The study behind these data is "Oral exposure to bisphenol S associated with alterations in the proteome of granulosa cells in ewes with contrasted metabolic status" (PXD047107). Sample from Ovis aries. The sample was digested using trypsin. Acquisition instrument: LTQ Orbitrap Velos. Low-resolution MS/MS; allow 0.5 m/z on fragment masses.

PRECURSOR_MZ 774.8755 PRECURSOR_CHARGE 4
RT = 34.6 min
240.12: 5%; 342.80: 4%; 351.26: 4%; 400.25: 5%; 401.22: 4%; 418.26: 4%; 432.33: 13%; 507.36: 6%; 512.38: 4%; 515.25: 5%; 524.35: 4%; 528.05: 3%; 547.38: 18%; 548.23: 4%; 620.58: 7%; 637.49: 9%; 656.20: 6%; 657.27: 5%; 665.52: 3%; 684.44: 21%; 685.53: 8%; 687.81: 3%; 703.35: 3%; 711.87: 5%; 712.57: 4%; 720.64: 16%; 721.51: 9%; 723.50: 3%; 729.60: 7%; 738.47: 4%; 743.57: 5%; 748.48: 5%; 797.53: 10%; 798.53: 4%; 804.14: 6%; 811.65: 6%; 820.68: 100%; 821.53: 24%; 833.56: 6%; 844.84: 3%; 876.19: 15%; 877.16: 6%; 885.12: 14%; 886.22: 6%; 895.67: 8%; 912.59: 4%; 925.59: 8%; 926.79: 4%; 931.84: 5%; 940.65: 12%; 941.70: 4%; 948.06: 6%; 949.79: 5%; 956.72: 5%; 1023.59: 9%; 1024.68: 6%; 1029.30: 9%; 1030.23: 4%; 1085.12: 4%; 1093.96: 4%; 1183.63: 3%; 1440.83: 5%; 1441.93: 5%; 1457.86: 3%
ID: QKVGQLEEQC(cam)QEPC(pam)QDTVKIHDVTGR
How sure: 60%
Assigned peaks: 432.33 (y4) | 547.38 (y5 +D) | 684.44 (y6 +H) | 342.80 (y6++) | 797.53 (y7 +I) | 925.59 (y8 +K) | 820.68 (y14++) | 885.12 (y15++ +E) | 1029.30 (y17++ +C(cam)Q) | 912.59 (b8) | 1457.86 (b12) | 876.19 (y15-H2O++) | 524.35 (b5-NH3) | 637.49 (b6-NH3) | 1023.59 (b9-NH3) | 1183.63 (b10-NH3) | 720.64 (b12-H2O++) | 548.23 (y5 13C) | 685.53 (y6 13C) | 798.53 (y7 13C)